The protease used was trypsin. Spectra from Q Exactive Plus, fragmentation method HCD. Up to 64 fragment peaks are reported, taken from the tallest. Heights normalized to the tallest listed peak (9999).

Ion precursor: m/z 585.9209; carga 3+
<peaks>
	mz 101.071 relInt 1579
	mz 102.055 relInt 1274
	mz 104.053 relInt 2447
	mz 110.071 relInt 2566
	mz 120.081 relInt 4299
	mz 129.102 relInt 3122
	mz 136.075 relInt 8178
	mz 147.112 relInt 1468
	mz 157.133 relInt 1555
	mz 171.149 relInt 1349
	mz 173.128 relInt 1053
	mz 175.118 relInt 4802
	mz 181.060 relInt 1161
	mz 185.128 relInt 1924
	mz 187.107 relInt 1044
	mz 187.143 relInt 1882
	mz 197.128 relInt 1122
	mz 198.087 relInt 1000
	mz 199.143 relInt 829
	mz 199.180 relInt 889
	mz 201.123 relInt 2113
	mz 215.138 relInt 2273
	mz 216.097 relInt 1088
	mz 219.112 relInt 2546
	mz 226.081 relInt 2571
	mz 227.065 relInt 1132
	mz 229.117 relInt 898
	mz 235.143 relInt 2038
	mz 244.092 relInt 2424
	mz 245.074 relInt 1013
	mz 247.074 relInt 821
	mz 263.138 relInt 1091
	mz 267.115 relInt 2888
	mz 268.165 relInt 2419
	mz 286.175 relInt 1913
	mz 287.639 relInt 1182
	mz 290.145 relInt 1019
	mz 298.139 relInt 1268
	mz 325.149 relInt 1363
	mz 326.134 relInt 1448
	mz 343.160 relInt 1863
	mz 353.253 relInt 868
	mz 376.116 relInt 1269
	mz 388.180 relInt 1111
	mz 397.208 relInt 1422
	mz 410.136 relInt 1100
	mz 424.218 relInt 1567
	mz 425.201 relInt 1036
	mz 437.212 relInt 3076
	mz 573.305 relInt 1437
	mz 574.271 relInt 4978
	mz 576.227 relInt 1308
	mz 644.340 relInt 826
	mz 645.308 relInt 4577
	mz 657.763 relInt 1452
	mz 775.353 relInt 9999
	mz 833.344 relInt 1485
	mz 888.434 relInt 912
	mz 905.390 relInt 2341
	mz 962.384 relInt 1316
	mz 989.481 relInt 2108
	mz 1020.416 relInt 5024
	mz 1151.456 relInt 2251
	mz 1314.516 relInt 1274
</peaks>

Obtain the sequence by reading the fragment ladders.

The neutral mass is 1754.741 Da for the 3+ precursor at m/z 585.9209.

y ions in order from the C-terminus, measured from water plus a proton (19.018):
y1 175.118: +156.100 = R
y2 290.145: +115.027 = D
y3 437.212: +147.067 = F
y4 574.271: +137.059 = H
y5 645.308: +71.037 = A
y7 905.390: +260.082 = possibly E + M (order not shown)
y8 1020.416: +115.026 = D
y9 1151.456: +131.040 = M
y10 1314.516: +163.060 = Y
What is left from the last y ion to MH+: 441.23 = an unassigned stretch

For the b series, read from the N-terminus and start from a proton (1.007):
b2 244.092: +243.085 = possibly D + Q, or E + N, or G + W (order not shown)
b3 343.160: +99.068 = V

b 343.160 plus y 1314.516 differs from the neutral mass plus two protons by 99.08 = V

Partial sequence: [243.085]VVYMD[260.082]AHFDR.

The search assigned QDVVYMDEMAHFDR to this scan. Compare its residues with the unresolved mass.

243.085 Da is QD, whose residues add up to 243.086.
260.082 Da is EM, whose residues add up to 260.083.
Its calculated mass is 1754.739 Da, and the precursor gives 1754.741.

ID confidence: 99%
Matched peaks:
m/z 101.071: a1
m/z 102.055: immonium E
m/z 104.053: immonium M
m/z 110.071: immonium H
m/z 120.081: immonium F
m/z 136.075: immonium Y
m/z 171.149: int. VV-CO
m/z 175.118: y1
m/z 199.143: int. VV
m/z 216.097: a2
m/z 219.112: y3²⁺
m/z 226.081: b2-H2O
m/z 227.065: b2-NH3
m/z 235.143: int. VY-CO
m/z 244.092: b2
m/z 245.074: int. DE
m/z 247.074: int. MD
m/z 263.138: int. VY
m/z 287.639: y4²⁺
m/z 290.145: y2
m/z 325.149: b3-H2O
m/z 326.134: b3-NH3
m/z 343.160: b3
m/z 376.116: int. MDE
m/z 410.136: int. YMD
m/z 424.218: b4-H2O
m/z 425.201: b4-NH3
m/z 437.212: y3
m/z 574.271: y4
m/z 576.227: y9²⁺
m/z 645.308: y5
m/z 657.763: y10²⁺
m/z 833.344: b7-H2O
m/z 905.390: y7
m/z 962.384: b8-H2O
m/z 1020.416: y8
m/z 1151.456: y9
m/z 1314.516: y10